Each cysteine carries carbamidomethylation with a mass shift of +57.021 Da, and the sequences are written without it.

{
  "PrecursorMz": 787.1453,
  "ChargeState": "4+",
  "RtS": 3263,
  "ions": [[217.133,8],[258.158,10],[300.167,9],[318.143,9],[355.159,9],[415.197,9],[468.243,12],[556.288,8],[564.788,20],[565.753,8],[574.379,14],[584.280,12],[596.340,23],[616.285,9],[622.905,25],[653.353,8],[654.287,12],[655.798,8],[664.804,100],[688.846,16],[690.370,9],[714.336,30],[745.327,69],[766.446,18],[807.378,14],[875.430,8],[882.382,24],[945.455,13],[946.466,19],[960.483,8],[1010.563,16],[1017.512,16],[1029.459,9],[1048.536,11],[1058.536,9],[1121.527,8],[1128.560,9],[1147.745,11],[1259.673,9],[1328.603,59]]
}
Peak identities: 300.167 is internal LW, 355.159 is internal PGAE, 415.197 is internal DLW, 468.243 is internal PGAEL, 565.753 is y9++, 584.280 is internal PTTFH, 616.285 is y10++, 653.353 is b7, 654.287 is internal PFFFD, 655.798 is y11-H2O++, 664.804 is y11++, 714.336 is y12++, 745.327 is y6, 766.446 is b8, 807.378 is y13++, 882.382 is y7, 1010.563 is b10, 1029.459 is y8, 1328.603 is y11
Peptide: AVKPGAELPFFFDLWVPTTFHPSCPER
P(correct): 0.90
Molecular formula: C150H213N35O38S
Explained intensity: 62%
Cleavages seen: 11 of 26
Species: Toxoplasma gondii
Order taken from the database: A1-E7, P9-F10, F11-L14, P22-R27

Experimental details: The analysed material came from Toxoplasma gondii GT1. The study characterises Daughter Cell Scaffold proteins (DCS1, DCS2, PP2A-B2/DCS3) needed for cytokinetic abscission in Toxoplasma gondii tachyzoites. HA-tagged auxin-degradable strains and the parental Tir1 strain were used in anti-HA co-immunoprecipitations, with input and bound fractions analysed by mass spectrometry to find interacting partners. Conditions of this sample: material: tachyzoites. The proteins had been digested by trypsin. The measurements were made on Q Exactive.